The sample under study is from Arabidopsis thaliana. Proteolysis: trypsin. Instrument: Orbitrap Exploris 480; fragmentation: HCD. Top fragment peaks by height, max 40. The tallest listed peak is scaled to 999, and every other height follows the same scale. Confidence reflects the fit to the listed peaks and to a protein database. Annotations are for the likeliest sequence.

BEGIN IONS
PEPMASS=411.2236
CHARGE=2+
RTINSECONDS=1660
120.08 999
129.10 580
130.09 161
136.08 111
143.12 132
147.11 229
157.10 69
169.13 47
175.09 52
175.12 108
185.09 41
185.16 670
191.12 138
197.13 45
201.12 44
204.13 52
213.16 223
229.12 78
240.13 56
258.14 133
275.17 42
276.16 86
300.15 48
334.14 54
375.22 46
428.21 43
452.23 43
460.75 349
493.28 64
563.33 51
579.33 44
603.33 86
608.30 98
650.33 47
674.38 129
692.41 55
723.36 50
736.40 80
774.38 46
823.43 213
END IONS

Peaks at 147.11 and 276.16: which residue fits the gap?
It works out to 129.05, which fits glutamate (E) (residue mass 129.04).

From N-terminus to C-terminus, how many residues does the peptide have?
The peptide has 7 residues.

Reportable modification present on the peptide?
No, there is none to report.

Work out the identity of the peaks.
147.11 = y1 +K, 276.16 = y2 +E, 375.22 = y3 +V, 603.33 = y5 +DL, 674.38 = y6 +A, 334.14 = b3 +FAD, 129.10 = y1-H2O, 130.09 = y1-NH3, 258.14 = y2-H2O, 191.12 = a2, 300.15 = int(ADL), 120.08 = F immonium

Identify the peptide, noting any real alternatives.
FADLVEK
Probability: 0.99
Close rivals: none close

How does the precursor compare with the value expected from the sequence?
Taking 411.2238 as the calculated m/z, the error equals -0.5 ppm.

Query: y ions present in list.
y1, y2, y3, y5 and y6.

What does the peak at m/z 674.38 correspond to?
The ion y6 gives the peak at m/z 674.38; it corresponds to the last 6 residues (ADLVEK), charge 1+.

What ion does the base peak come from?
The identity of the m/z 120.08 peak is F immonium: the immonium ion of phenylalanine.